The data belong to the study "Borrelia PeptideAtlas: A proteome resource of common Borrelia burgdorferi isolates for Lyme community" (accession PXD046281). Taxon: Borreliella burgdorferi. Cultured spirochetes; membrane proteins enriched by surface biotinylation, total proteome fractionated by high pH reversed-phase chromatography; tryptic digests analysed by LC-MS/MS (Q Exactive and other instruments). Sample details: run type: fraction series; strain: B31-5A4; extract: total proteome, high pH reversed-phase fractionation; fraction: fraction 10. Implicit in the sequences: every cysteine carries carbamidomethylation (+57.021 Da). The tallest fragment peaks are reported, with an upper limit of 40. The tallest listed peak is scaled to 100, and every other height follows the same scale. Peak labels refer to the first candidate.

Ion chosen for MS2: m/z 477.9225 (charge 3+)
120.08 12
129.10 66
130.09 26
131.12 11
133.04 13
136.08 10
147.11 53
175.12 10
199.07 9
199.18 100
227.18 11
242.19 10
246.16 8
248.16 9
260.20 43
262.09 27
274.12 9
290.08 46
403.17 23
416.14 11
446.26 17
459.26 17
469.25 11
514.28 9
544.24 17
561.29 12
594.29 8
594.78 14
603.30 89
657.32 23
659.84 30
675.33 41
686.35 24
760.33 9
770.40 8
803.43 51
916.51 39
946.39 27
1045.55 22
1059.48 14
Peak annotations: y1+ (147.11), y2+ (260.20), y4+ (446.26), y5+ (561.29), y6+ (675.33), y7+ (803.43), y8+ (916.51), y9+ (1045.55), y10++ (603.30), y11++ (659.84), b2+ (227.18), y1-H2O+ (129.10), y1-NH3+ (130.09), y2-H2O+ (242.19), y6-H2O+ (657.32), y9-H2O++ (514.28), y10-H2O++ (594.29), y10-NH3++ (594.78), a2+ (199.18), CE-CO internal (262.09), IC internal (274.12), CE internal (290.08), ICE internal (403.17), NDGQ(deam) internal (416.14), immonium C(cam) (133.04)
Proposed sequence: LICEIKNDGQ(deam)IK (very strong)
Mods: deamidation on Q10; Elemental formula: C61H106N16O21S; Intensity explained: 80%; Bonds covered: 10 of 11; Precursor neutral mass: 1430.746 Da; Order not shown by the fragments: G9-Q10